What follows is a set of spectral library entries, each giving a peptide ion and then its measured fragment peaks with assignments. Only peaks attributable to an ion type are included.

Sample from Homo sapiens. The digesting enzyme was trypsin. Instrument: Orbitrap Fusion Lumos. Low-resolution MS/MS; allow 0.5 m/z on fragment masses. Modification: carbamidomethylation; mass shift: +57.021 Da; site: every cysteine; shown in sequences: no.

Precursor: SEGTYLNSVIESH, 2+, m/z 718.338
243.08 = 167 y2
372.29 = 210 y3
375.24 = 152 b4
485.29 = 389 y4
520.23 = 237 b5-H2O
651.30 = 142 b6
671.35 = 399 y6
709.26 = 496 precursor-H2O++
785.42 = 697 y7
786.31 = 282 y7 isotope
898.51 = 999 y8
899.61 = 403 y8 isotope
951.61 = 163 b9
1061.64 = 513 y9
1064.42 = 194 b10
1219.65 = 210 y11
Match probability: 99%